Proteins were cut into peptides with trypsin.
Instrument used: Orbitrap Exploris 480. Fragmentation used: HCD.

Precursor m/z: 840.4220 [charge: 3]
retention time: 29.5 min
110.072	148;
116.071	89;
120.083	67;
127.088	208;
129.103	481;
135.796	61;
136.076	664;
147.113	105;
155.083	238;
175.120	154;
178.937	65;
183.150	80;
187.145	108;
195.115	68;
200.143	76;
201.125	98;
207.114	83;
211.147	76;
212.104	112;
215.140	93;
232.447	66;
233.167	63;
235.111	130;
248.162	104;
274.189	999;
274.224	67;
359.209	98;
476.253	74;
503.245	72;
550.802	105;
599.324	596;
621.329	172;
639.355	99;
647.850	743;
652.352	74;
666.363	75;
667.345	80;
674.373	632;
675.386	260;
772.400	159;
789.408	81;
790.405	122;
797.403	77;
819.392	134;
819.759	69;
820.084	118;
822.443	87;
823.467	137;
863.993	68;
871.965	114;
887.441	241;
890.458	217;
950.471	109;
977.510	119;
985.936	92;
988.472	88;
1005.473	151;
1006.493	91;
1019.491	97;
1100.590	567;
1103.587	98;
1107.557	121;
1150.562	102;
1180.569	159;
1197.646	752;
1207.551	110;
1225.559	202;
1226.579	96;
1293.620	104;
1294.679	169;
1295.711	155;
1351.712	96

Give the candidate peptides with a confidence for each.
1. YAIQQTQDGYGPPPITDPSLETK (99%)

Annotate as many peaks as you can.
147.113	y1
248.162	y2
674.373	y6
789.408	y7
890.458	y8
1100.590	y10
550.802	y10^2+
1197.646	y11
599.324	y11^2+
1294.679	y12
647.850	y12^2+
1351.712	y13
235.111	b2
476.253	b4
1005.473	b9
1225.559	b11
129.103	y1-18
116.071	y2-17^2+
667.345	y13-18^2+
1207.551	b11-18
207.114	a2
127.088	internal-GP-28
155.083	internal-GP
183.150	internal-PI-28
187.145	internal-IT-28
195.115	internal-PP
201.125	internal-SL
211.147	internal-PI
215.140	internal-IT
621.329	internal-PPPITD
136.076	Y immonium

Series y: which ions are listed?
y1, y2, y6, y7, y8, y10, y11, y12 and y13.

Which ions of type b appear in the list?
b2, b4, b9 and b11.